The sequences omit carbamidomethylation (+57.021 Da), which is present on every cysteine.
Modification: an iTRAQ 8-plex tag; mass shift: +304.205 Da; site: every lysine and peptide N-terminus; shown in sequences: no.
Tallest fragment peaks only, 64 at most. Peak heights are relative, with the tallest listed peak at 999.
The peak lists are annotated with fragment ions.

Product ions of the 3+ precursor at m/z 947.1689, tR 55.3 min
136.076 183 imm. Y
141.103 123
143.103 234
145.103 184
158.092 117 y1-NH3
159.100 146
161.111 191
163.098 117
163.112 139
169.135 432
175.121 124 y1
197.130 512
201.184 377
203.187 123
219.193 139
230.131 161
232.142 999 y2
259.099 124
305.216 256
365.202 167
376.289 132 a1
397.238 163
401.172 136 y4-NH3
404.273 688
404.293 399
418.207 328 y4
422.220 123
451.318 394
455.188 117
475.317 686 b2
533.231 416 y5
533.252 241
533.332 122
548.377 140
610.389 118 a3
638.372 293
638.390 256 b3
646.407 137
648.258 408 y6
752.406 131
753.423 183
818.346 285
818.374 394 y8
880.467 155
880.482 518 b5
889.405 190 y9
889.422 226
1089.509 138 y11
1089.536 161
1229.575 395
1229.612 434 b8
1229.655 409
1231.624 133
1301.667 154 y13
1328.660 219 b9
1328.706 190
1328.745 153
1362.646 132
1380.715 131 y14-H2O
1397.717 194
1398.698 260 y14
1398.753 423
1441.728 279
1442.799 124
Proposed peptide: VAYNQFSDVIPVISLAGIN(deam)DADGR (almost certain, 99%)
PTMs: deamidation on N19
Formula: C119[13C]7H199N32[15N]O41
Calculated monoisotopic mass: 2838.4706 Da
Precursor mass error: +5.0 ppm
Matched intensity: 39%
Observed mass: 2838.485 Da
Order taken from the database: V1-A2, N4-Q5, F6-D8, V12-I13, S14-L15, G17-I18, A21-D22

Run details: The sample is from Arachis hypogaea. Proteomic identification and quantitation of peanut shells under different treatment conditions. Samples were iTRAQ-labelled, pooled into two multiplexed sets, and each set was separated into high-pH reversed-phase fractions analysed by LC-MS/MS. Protein cleavage by trypsin. The data come from TripleTOF 5600.